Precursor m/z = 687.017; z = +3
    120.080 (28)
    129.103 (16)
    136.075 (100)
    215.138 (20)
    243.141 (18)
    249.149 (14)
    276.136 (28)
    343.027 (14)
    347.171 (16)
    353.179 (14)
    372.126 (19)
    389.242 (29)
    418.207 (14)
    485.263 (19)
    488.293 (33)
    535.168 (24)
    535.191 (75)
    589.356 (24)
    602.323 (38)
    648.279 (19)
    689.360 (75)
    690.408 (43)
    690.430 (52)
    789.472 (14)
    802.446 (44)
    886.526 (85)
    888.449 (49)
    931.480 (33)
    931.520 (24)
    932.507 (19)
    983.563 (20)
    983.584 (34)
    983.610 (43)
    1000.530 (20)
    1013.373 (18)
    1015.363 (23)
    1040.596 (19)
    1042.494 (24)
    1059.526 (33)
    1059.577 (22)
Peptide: C[Pyro-carbamidomethyl]DLYLLEEGPPVTTVLTR (prob. 40%)
Annotation: 389.242: y3 | 589.356: y5 | 690.408: y6 | 789.472: y7 | 886.526: y8 | 983.584: y9 | 1040.596: y10 | 372.126: b3 | 535.191: b4 | 648.279: b5 | 136.075: imm Y

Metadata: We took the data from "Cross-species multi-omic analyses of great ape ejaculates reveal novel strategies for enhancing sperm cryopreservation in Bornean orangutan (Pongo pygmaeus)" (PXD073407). Organisms in this study: Pan troglodytes and Pongo pygmaeus. The proteins underwent trypsin digestion. Instrument for these spectra: Orbitrap Fusion.